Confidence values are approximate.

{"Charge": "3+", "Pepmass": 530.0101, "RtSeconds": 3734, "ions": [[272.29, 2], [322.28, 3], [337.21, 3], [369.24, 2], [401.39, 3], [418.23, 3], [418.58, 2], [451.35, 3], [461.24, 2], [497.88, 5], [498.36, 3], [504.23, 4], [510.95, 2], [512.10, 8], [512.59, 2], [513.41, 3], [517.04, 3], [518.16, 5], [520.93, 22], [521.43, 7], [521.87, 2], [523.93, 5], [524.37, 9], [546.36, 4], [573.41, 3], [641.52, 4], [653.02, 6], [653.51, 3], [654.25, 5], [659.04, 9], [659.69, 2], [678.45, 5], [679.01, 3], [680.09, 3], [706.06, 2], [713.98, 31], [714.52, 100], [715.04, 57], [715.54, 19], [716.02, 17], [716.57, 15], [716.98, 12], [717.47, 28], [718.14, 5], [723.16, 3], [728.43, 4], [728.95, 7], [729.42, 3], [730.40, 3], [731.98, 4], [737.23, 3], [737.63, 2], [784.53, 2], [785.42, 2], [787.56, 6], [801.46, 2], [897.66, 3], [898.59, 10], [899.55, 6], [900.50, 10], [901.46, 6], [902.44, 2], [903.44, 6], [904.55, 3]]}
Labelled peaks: 272.29 -> y2, 801.46 -> y4, 418.23 -> b1, 546.36 -> b2, 787.56 -> b4, 659.04 -> b6^2, 524.37 -> p-H2O^3
Sequences that fit:
- [TMTpro]-LQLQPK[TMTpro]PR (90%)
PTMs: a TMTpro tag on the N-terminus and a TMTpro tag on K6
Formula: C60[13C]14H128N16[15N]4O17
Monoisotopic mass: 1587.0117 Da
Source protein: Hydroxysteroid dehydrogenase-like protein 2 (HSDL2, Q6YN16)
Measured neutral mass: 1587.008 Da

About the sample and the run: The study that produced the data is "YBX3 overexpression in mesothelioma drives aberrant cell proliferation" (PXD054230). The sample derives from Homo sapiens. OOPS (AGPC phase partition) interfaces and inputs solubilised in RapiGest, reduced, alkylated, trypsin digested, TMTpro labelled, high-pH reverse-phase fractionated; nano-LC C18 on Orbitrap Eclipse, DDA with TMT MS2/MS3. Proteins were digested with trypsin. Fragmentation was done with CID. Fragment tolerance: 0.5 m/z.